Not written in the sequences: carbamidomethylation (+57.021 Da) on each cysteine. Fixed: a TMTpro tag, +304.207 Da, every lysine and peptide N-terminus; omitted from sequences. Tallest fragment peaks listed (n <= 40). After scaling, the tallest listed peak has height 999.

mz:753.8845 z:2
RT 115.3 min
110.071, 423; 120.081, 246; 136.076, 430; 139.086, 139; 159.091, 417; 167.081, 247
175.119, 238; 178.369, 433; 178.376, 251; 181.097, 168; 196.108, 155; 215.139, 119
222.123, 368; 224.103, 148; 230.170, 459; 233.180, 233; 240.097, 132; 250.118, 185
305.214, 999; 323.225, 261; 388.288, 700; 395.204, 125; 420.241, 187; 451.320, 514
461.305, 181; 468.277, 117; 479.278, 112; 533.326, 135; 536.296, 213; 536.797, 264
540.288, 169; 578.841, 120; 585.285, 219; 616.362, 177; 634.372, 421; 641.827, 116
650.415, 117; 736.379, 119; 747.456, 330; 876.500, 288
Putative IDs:
1. DLTLEQAYSY [very strong]
Elemental formula: C62[13C]7H104N12[15N]2O23
Theoretical neutral mass: 1505.7574 Da
Share of listed intensity explained: 28%
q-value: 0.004
Protein: Tryptophan--tRNA ligase, cytoplasmic (Wars1, P32921)
Residues: 209-218
Precursor neutral mass: 1505.754 Da
Stretches of unproven order: Q6-Y10
Peak assignments: 136.076 imm(Y), 305.214 cleaved tag, 420.241 b(1), 533.326 b(2), 616.362 b(3)-H2O, 634.372 b(3), 747.456 b(4), 876.500 b(5)

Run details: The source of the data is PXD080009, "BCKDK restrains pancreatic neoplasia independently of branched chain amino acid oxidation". The sample is from Mus musculus. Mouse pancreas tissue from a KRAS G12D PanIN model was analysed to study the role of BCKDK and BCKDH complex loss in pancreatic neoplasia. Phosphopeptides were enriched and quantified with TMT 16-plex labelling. Conditions of this sample: material: pancreas tissue; extract: phosphopeptide enrichment (Fe-NTA). The digest was prepared with trypsin. Instrument: Orbitrap Fusion Lumos; fragmentation: HCD.